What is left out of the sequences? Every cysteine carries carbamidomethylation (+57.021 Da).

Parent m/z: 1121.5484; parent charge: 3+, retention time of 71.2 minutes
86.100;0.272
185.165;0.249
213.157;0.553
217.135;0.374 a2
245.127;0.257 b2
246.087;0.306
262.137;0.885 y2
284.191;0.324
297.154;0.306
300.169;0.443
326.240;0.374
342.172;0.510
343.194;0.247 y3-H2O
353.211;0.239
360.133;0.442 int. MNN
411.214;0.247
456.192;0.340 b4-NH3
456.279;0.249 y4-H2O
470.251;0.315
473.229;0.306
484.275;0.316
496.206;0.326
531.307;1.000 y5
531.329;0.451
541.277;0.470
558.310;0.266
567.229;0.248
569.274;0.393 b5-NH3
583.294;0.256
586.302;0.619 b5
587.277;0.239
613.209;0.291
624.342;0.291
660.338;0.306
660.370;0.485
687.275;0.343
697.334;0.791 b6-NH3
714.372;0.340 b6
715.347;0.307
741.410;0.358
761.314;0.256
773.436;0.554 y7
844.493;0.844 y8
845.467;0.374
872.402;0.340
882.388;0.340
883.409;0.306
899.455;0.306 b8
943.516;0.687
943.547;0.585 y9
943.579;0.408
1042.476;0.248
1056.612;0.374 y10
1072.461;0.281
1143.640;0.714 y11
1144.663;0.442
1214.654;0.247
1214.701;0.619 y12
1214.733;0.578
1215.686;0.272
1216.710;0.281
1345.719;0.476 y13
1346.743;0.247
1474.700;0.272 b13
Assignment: LMNNLQGQCTSNINSITQMASIVALEGLVDK - 0.90
Molecular formula: C140H240N40O49S3
Share of listed intensity explained: 42%
Backbone bonds with an ion: 14 of 30
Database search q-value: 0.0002
Source protein: Aminotransferase (aspB, A0A377IR24)
Protein positions: 258-288
Protein's organism: Helicobacter pylori
Order not shown by the fragments: L1-M2, N3-L5, G7-Q8, C9-I13, N14-Q18, L25-E26, G27-V29, D30-K31

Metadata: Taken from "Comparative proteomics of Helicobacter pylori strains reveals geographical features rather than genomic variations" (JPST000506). Sample conditions: organism: Helicobacter pylori. Digest: trypsin.